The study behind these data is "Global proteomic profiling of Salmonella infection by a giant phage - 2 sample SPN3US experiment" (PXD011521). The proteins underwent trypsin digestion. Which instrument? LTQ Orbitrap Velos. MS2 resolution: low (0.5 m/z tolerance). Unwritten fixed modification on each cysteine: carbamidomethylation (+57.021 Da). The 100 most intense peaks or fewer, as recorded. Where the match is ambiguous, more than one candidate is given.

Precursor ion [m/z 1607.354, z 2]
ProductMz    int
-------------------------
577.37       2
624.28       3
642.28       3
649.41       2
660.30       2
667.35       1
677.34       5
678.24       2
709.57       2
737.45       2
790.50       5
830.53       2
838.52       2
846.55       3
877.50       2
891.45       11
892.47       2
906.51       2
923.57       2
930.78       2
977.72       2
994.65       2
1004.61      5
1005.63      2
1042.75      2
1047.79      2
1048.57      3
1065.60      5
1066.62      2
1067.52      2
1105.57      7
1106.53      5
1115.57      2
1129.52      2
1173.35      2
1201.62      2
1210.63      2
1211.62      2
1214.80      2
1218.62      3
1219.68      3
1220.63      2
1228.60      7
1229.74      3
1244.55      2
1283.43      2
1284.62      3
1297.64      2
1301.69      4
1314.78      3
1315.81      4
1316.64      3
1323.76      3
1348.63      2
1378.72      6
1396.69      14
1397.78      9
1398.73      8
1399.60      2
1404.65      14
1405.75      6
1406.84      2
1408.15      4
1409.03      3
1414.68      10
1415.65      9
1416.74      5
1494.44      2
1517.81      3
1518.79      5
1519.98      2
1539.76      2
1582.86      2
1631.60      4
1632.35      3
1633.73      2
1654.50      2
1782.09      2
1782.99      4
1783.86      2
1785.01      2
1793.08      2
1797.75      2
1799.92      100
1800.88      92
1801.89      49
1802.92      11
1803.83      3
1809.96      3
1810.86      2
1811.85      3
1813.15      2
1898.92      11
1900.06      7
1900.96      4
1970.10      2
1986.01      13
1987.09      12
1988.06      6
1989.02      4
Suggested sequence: LDVAGITGPVAAYSVPANIGELTLTLTSEVNK
Conf.: very strong
Mods: none | Chemical formula: C143H237N35O48 | Theoretical neutral mass: 3212.7180 Da | Residues the ladder does not order: L1-V10, P16-A17, G20-E21, T27-K32
Marked peaks:
- 642.28: a7
- 660.30: y6-NH3
- 677.34: y6
- 678.24: y6 isotope
- 790.50: y7
- 891.45: y8
- 892.47: y8 isotope
- 923.57: b10
- 994.65: b11
- 1004.61: y9
- 1005.63: y9 isotope
- 1048.57: b12-NH3
- 1065.60: b12
- 1066.62: b12 isotope
- 1105.57: y10
- 1106.53: y10 isotope
- 1210.63: b13-H2O
- 1218.62: y11
- 1228.60: b13
- 1229.74: b13 isotope
- 1297.64: b14-H2O
- 1396.69: b15-H2O
- 1397.78: b15-H2O isotope
- 1404.65: y13
- 1405.75: y13 isotope
- 1414.68: b15
- 1415.65: b15 isotope
- 1517.81: y14
- 1582.86: b17
- 1782.99: y17-NH3
- 1783.86: y17-NH3 isotope
- 1799.92: y17
- 1800.88: y17 isotope
- 1809.96: b19
- 1810.86: b19 isotope
- 1898.92: y18
- 1900.06: y18 isotope
- 1986.01: y19
- 1987.09: y19 isotope